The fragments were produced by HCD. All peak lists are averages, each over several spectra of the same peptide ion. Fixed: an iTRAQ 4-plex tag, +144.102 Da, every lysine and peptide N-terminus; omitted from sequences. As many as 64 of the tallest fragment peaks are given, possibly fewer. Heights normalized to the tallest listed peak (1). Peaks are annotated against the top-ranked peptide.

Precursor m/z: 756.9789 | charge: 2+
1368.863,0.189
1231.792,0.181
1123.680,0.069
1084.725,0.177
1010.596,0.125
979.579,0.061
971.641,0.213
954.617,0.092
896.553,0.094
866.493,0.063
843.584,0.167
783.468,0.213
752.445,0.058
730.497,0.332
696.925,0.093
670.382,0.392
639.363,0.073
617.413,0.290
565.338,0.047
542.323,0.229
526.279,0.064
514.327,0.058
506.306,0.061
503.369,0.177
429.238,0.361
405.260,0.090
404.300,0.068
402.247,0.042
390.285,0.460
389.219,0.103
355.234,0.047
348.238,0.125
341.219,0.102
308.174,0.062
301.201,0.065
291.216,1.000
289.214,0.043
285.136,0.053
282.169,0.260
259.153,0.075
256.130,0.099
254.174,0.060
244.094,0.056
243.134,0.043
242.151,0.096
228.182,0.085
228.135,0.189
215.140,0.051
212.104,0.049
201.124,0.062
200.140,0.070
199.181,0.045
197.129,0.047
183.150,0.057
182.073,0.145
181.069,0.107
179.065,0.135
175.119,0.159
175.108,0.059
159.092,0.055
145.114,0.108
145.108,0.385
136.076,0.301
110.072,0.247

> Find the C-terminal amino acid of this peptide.
Lysine [K].

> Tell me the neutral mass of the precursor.
It comes to 1511.943 Da, via (m/z − 1.00728) × 2.

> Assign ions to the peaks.
291.22 -> y1 +K, 390.29 -> y2 +V, 503.37 -> y3 +I, 617.41 -> y4 +N, 730.50 -> y5 +L, 843.58 -> y6 +I, 971.64 -> y7 +Q, 1084.73 -> y8 +I, 1231.79 -> y9 +F, 282.17 -> b1 +H, 429.24 -> b2 +F, 542.32 -> b3 +I, 670.38 -> b4 +Q, 783.47 -> b5 +I, 896.55 -> b6 +L, 1010.60 -> b7 +N, 1123.68 -> b8 +I, 954.62 -> y7-NH3, 254.17 -> a1, 514.33 -> a3, 200.14 -> int LN-CO, 228.14 -> int LN, 242.15 -> int IQ, 341.22 -> int ILN, 355.23 -> int IQI, 389.22 -> int FIQ, 110.07 -> imm(H), 145.11 -> whole tag

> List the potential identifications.
HFIQILNIVK (very high)